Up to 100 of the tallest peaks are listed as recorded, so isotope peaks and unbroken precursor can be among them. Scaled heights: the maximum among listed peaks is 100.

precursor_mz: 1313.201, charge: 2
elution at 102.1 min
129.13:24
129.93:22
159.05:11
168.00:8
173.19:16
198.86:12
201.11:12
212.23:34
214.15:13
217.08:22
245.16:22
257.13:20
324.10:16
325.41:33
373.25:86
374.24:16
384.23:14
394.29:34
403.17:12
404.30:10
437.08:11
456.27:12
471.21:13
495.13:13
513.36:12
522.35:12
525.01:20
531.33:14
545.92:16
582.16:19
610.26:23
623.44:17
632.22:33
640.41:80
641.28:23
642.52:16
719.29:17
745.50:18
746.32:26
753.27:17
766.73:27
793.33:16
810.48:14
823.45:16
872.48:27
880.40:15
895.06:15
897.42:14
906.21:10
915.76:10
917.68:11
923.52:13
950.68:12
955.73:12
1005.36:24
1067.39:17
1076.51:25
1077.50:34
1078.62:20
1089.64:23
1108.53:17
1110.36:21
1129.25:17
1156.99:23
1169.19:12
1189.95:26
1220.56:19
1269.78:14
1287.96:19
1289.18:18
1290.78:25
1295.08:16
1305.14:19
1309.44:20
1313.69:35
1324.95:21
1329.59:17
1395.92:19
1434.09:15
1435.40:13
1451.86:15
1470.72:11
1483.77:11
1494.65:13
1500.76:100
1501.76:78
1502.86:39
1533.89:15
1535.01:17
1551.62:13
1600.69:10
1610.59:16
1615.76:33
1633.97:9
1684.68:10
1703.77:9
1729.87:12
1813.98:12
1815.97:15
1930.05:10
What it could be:
1) MLQLPNLSLDPLTISTQQTQQQK (0.99)
Formula: C113H193N31O38S; Bonds covered: 11 of 22; Protein match: Ubiquitin-associated protein 2 isoform X1 (ubap2.S, A0A8J0U316); Measured neutral mass: 2624.387 Da; Residues whose order the peaks leave open: M1-L2, L4-L7, P11-L12, T13-I14, S15-Q18, Q21-K23
Marked peaks: 129.13 = y1-H2O; 217.08 = a2; 245.16 = b2; 257.13 = y2-H2O; 373.25 = b3; 374.24 = b3 iso1; 403.17 = y3; 513.36 = y4-H2O; 531.33 = y4; 632.22 = y5; 793.33 = b7-NH3; 810.48 = b7; 880.40 = b8-NH3; 897.42 = b8; 1076.51 = y9; 1108.53 = b10-NH3; 1290.78 = y11; 1483.77 = y13-NH3; 1500.76 = y13; 1501.76 = y13 iso1; 1615.76 = y14; 1815.97 = y16

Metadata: The sample analysed here came from Xenopus laevis. Sample details: material: egg extract; extract: biotinylated H3.3 N-terminal tail peptide pull-down, streptavidin beads. The digesting enzyme was trypsin. Acquisition details: instrument Orbitrap Fusion, fragmentation HCD. Fragment masses are of low resolution, good to about 0.5 m/z.